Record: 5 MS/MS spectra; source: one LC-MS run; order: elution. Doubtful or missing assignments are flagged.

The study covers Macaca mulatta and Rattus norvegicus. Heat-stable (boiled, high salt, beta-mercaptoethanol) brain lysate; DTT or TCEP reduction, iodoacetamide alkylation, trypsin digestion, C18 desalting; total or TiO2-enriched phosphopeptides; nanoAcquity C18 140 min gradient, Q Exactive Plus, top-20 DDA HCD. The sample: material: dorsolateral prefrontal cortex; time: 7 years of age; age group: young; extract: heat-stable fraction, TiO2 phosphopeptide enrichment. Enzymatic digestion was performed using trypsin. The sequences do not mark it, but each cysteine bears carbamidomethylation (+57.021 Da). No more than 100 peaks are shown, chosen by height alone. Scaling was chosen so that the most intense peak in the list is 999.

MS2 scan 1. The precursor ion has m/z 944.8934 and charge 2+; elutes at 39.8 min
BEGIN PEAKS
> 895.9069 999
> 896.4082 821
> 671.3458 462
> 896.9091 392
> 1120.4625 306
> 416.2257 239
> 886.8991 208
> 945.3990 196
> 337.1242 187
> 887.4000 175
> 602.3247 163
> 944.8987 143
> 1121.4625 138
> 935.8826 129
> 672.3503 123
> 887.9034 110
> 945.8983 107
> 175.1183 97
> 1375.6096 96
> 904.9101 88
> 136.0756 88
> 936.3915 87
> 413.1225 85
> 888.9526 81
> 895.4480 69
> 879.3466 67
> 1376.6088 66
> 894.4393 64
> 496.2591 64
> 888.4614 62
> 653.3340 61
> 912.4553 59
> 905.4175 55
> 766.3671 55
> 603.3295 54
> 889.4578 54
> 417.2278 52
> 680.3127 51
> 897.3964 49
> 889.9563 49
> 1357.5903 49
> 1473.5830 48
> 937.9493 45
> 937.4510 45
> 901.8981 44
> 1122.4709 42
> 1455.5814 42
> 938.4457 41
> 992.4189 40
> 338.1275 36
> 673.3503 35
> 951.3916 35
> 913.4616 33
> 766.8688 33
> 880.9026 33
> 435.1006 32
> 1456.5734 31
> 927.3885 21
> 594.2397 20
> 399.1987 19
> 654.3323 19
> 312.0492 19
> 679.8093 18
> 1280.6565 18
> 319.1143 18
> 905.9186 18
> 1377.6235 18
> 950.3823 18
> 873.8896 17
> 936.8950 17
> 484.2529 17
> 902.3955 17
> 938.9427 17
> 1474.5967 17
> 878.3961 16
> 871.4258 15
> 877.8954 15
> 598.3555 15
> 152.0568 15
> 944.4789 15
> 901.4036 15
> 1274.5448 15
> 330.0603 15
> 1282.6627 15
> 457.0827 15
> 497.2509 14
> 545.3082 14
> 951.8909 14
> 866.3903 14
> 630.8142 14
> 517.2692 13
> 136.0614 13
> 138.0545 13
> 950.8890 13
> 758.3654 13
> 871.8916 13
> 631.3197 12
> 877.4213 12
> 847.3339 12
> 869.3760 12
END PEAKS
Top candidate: SGDRSGYSS[+79.9663]PGSPGTPGSR, 65%; SGDRSGYSSPGS[+79.9663]PGTPGSR, 10%; SGDRSGYS[+79.9663]SPGSPGTPGSR, 10%
Source protein: Microtubule-associated protein tau (MAPT, P57786)
Fragment assignments, taking the likeliest candidate: precursor-98^2 895.9069 | precursor-98^2 13C 896.4082 | y7 671.3458 | precursor-98^2 13C2 896.9091 | b12-98 1120.4625 | y4 416.2257 | precursor^2 13C 945.3990 | precursor^2 944.8987 | b12-98 13C 1121.4625 | precursor-18^2 935.8826 | y7 13C 672.3503 | precursor^2 13C2 945.8983 | y1 175.1183 | b15-98 1375.6096 | Imm-Y 136.0756 | precursor-18^2 13C 936.3915 | y10-18 13C 895.4480 | b9-98 879.3466 | b15-98 13C 1376.6088 | y10-18 894.4393 | y7-18 653.3340 | y10 912.4553 | y16-98^2 766.3671 | y4 13C 417.2278 | b15 1473.5830 | b12-98 13C2 1122.4709 | b15-18 1455.5814 | y7 13C2 673.3503 | y10 13C 913.4616 | y16-98^2 13C 766.8688 | b15-18 13C 1456.5734 | y4-17 399.1987 | y7-18 13C 654.3323 | b15-98 13C2 1377.6235 | precursor-18^2 13C2 936.8950 | b15 13C 1474.5967 | b14-98 1274.5448 | y5 517.2692 | y8 758.3654

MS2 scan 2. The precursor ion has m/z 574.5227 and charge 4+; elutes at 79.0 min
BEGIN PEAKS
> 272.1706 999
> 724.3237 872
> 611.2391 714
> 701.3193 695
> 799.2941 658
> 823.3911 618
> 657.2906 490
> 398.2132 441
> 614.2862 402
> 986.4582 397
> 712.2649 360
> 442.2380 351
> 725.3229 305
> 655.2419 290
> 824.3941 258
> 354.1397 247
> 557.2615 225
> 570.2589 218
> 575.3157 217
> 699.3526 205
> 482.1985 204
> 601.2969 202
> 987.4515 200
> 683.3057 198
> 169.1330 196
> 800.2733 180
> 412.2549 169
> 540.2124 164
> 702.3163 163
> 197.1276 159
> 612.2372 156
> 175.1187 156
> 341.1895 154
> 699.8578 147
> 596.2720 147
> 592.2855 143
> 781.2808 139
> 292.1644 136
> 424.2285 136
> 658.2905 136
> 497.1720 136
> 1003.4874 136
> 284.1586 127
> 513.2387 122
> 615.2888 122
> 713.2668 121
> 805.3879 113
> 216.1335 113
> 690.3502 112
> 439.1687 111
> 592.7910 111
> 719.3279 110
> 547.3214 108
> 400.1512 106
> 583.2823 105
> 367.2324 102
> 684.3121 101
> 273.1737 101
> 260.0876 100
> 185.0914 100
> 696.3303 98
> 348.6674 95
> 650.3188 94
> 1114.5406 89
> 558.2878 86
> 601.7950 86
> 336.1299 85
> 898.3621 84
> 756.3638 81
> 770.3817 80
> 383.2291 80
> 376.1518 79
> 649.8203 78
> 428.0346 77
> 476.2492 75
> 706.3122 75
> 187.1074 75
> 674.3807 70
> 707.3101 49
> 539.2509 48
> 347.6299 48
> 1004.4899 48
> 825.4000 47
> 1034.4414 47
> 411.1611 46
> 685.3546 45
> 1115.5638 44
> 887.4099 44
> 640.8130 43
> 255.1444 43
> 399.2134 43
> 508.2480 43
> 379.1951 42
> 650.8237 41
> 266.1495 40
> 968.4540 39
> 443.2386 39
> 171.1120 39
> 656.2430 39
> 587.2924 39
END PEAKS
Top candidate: TDHGAEIVYKSPVVSGDTS[+79.9663]PR, 99%
Molecular formula: C95H152N27O37P; Precursor mass error: +1.6 ppm; Matched intensity: 76%; Bond coverage: 18 of 20; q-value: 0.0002
Fragment assignments: y2 272.1706 | b7 724.3237 | b6 611.2391 | y7-98 701.3193 | y7 799.2941 | b8 823.3911 | y6-98 614.2862 | b9 986.4582 | y6 712.2649 | y4-98 442.2380 | b7 13C 725.3229 | y5 655.2419 | b8 13C 824.3941 | b3 354.1397 | y5-98 557.2615 | precursor-17^4 570.2589 | b13^2 699.3526 | b5 482.1985 | b11^2 601.2969 | PV-28 internal 169.1330 | KSPV internal 412.2549 | y4 540.2124 | y7-98 13C 702.3163 | PV internal 197.1276 | b6 13C 612.2372 | y1 175.1187 | y3-98 341.1895 | b13^2 13C 699.8578 | b11-18^2 592.2855 | y7-18 781.2808 | YK internal 292.1644 | SPV internal 284.1586 | y6-98 13C 615.2888 | y6 13C 713.2668 | b8-18 805.3879 | KS internal 216.1335 | b13-18^2 690.3502 | y3 439.1687 | b11-18^2 13C 592.7910 | y7^2 400.1512 | y2 13C 273.1737 | SGD internal 260.0876 | SP internal 185.0914 | a7 696.3303 | b12^2 13C 650.3188 | b10 1114.5406 | b11^2 13C 601.7950 | b3-18 336.1299 | y8 898.3621 | SPVV internal 383.2291 | b12^2 649.8203 | YKSP internal 476.2492 | b7-18 706.3122 | VS internal 187.1074 | b7-18 13C 707.3101 | y6-18^2 347.6299 | b8 13C2 825.4000 | b4 411.1611 | b12-18^2 640.8130 | y2-17 255.1444 | YKS internal 379.1951 | b12^2 13C2 650.8237 | SPV-18 internal 266.1495 | y4-98 13C 443.2386 | y5 13C 656.2430

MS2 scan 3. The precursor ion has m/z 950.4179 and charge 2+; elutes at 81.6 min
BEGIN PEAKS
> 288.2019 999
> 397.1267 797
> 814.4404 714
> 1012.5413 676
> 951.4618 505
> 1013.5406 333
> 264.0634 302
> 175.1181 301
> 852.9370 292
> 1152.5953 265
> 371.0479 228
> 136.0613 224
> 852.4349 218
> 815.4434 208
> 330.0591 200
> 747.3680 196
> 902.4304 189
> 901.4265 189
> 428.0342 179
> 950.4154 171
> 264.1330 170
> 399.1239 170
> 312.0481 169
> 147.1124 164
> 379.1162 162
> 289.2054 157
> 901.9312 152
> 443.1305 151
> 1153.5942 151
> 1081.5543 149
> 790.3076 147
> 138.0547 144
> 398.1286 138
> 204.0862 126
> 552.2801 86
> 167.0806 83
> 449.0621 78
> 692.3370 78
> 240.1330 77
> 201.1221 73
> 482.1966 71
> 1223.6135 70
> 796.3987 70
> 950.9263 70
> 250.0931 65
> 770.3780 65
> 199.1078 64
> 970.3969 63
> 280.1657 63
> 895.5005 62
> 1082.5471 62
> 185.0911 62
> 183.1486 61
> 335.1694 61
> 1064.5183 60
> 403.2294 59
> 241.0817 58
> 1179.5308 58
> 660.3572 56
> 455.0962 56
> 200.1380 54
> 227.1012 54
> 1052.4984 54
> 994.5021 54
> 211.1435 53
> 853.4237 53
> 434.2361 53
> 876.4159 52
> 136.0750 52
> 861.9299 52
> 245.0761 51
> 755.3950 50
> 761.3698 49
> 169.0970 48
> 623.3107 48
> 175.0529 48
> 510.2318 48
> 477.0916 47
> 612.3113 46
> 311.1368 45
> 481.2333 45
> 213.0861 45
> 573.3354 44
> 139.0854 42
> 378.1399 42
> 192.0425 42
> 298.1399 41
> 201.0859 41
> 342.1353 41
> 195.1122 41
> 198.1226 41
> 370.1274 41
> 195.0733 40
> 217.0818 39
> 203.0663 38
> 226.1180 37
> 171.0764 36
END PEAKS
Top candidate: LPS[+79.9663]GSGAAS[+79.9663]PTPGSAVDIR, 75%; LPSGS[+79.9663]GAAS[+79.9663]PTPGSAVDIR, 25%
Source protein: AHNAK nucleoprotein (AHNAK, A0A5F7ZZ82)
Fragment assignments, taking the likeliest candidate: y2 288.2019 | y8 814.4404 | y10 1012.5413 | y10 13C 1013.5406 | y1 175.1181 | y12-98 1152.5953 | y8 13C 815.4434 | precursor-98^2 13C2 902.4304 | precursor-98^2 901.4265 | precursor^2 950.4154 | y2 13C 289.2054 | precursor-98^2 13C 901.9312 | y12-98 13C 1153.5942 | y11-98 1081.5543 | b9-98 790.3076 | b7-98 552.2801 | b3-98 280.1657 | a2 183.1486 | y3 403.2294 | y11 1179.5308 | y6 660.3572 | b2 211.1435 | b8-98 623.3107 | y13-98^2 612.3113 | b6-98 481.2333 | y5 573.3354 | b3 378.1399

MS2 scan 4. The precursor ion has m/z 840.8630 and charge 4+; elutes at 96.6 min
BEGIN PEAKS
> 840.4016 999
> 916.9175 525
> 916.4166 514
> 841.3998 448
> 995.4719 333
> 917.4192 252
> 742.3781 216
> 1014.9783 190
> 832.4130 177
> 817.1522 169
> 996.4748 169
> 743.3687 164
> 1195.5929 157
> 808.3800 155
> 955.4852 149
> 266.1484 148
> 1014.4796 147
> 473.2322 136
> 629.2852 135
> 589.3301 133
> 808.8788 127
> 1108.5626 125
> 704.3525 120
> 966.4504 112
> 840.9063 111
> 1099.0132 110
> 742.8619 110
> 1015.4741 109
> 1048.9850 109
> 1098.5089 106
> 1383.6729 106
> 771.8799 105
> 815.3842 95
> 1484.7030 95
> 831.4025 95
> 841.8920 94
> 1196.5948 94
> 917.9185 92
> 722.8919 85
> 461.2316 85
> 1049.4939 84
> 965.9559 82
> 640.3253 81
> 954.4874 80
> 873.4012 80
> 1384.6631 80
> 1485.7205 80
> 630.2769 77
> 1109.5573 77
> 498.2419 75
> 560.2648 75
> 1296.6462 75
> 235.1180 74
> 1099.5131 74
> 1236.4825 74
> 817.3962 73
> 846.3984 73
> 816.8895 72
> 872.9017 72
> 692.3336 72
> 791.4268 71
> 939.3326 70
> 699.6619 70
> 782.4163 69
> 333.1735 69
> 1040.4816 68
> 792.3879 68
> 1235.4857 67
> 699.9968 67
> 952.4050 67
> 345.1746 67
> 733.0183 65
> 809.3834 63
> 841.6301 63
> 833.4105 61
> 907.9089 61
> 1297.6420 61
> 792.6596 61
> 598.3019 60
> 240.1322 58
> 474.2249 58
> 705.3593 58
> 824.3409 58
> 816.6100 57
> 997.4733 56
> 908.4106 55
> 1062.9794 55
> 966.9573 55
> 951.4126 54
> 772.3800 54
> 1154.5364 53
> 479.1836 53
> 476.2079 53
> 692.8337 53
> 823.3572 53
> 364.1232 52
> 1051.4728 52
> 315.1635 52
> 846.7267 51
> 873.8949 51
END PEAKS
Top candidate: SEKQSS[+79.9663]PDQVS[+79.9663]PVSEMTSTSLYQDKQEGK, 98%
Molecular formula: C132H216N36O60P2S; Precursor mass error: +2.2 ppm; Matched intensity: 59%; Bond coverage: 20 of 28; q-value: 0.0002
Fragment assignments: y16^2 13C 916.9175 | y16^2 916.4166 | y8 995.4719 | y16^2 13C2 917.4192 | y18^2 13C 1014.9783 | y7 832.4130 | y8 13C 996.4748 | y13^2 13C 743.3687 | y10 1195.5929 | y14^2 808.3800 | y18^2 1014.4796 | b4 473.2322 | b6-98 629.2852 | y5 589.3301 | y14^2 13C 808.8788 | y9 1108.5626 | y6 704.3525 | y17^2 13C 966.4504 | y20-98^2 13C 1099.0132 | y13^2 742.8619 | y18^2 13C2 1015.4741 | y19-98^2 1048.9850 | y20-98^2 1098.5089 | y12 1383.6729 | y7-17 815.3842 | y13 1484.7030 | y10 13C 1196.5948 | y16^2 13C3 917.9185 | y4 461.2316 | y19-98^2 13C 1049.4939 | y17^2 965.9559 | y15^2 13C 873.4012 | y9 13C 1109.5573 | y8^2 498.2419 | b5 560.2648 | y11 1296.6462 | y20-98^2 13C2 1099.5131 | b11-98 13C 1236.4825 | y15^2 872.9017 | y12^2 692.3336 | b8 939.3326 | y3 333.1735 | b11-98 1235.4857 | b3 345.1746 | y14^2 13C2 809.3834 | y7 13C 833.4105 | y16-17^2 907.9089 | y11 13C 1297.6420 | y10^2 598.3019 | y6 13C 705.3593 | b15-98^2 824.3409 | y8 13C2 997.4733 | y16-17^2 13C 908.4106 | y17^2 13C2 966.9573 | y12^2 13C 692.8337 | VS[+79.9663]P internal 364.1232 | y3-18 315.1635 | y15^2 13C2 873.8949

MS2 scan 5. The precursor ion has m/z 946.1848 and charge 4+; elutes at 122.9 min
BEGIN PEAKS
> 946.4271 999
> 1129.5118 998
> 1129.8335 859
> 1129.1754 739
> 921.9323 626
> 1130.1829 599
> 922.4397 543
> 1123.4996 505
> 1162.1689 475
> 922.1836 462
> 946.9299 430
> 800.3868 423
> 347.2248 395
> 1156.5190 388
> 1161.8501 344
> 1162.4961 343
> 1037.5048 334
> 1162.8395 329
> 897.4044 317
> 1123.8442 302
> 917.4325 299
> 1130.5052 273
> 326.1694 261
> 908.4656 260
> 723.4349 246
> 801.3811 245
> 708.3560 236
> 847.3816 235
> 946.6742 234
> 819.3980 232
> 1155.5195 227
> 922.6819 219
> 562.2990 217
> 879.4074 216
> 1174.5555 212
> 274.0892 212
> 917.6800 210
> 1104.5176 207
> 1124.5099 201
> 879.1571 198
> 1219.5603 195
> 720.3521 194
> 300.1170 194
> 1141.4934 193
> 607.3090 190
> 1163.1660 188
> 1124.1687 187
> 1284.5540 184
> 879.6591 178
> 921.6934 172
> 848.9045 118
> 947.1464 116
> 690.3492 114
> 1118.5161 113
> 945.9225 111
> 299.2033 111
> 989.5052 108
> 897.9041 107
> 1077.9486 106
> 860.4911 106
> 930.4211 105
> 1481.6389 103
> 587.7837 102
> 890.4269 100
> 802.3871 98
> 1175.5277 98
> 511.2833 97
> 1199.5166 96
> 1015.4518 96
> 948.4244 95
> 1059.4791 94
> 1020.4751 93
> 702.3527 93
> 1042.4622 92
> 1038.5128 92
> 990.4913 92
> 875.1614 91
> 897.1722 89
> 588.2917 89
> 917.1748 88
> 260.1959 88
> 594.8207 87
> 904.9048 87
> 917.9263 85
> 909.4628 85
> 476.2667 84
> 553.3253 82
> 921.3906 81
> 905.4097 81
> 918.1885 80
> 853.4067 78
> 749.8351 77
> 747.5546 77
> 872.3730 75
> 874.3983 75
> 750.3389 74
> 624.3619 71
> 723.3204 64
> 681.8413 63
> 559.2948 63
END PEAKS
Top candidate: VAKPDLVHQEAVDKEESYES[+79.9663]SGEHESLTMESLK, 35%; VAKPDLVHQEAVDKEESYESS[+79.9663]GEHESLTMESLK, 35%; VAKPDLVHQEAVDKEES[+79.9663]YESSGEHESLTMESLK, 20%; VAKPDLVHQEAVDKEESY[+79.9663]ESSGEHESLTMESLK, 5%
Fragment assignments, taking the likeliest candidate: y3 347.2248 | y30^3 1161.8501 | y9 1037.5048 | PDL internal 326.1694 | y8 908.4656 | b7 723.4349 | y6 708.3560 | y10 1174.5555 | y20-98^2 1141.4934 | y5 607.3090 | precursor-98^4 921.6934 | y6-18 690.3492 | b3 299.2033 | b8 860.4911 | y10^2 587.7837 | b5 511.2833 | y17-98^2 948.4244 | y9-17 1020.4751 | y9 13C 1038.5128 | y2 260.1959 | b11^2 594.8207 | y16-98^2 904.9048 | y8 13C 909.4628 | y4 476.2667 | y16-98^2 13C 905.4097 | y15^2 872.3730 | b6 624.3619 | b10^2 559.2948